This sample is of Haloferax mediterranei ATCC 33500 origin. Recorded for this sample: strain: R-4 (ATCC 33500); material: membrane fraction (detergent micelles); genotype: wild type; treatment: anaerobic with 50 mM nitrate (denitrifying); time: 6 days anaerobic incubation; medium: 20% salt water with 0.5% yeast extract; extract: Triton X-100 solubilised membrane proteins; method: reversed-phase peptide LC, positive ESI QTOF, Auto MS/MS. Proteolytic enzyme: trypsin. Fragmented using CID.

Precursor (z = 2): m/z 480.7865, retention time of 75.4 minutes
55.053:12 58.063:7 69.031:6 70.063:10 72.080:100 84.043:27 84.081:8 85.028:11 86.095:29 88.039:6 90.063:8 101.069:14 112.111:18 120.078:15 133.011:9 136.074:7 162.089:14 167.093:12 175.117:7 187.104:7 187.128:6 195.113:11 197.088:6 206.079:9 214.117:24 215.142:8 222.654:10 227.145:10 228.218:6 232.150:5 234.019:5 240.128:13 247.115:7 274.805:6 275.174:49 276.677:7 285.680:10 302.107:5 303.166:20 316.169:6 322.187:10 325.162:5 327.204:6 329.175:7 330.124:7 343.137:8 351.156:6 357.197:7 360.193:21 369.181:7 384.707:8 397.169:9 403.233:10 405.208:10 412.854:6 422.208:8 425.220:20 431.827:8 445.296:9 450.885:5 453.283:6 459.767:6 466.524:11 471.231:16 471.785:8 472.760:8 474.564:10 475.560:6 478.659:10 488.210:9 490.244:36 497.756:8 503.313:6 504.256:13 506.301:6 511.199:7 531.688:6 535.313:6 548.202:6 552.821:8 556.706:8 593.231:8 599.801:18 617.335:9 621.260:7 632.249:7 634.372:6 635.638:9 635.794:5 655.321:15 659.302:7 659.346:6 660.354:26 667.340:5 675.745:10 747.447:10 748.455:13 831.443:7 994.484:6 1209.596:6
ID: VNLQALFR (prob. 50%); or something else (prob. 50%)
Assignments: 72.080 immonium V | 86.095 immonium L/I | 84.043 immonium Q-17 | 214.117 b2 | 120.078 immonium F | 101.069 immonium Q | 322.187 y2 | 747.447 y6 | 617.335 y5-17 | 471.785 parent-18(2+) | 175.117 y1 | 197.088 b2-17 | 327.204 b3 | 506.301 y4 | 634.372 y5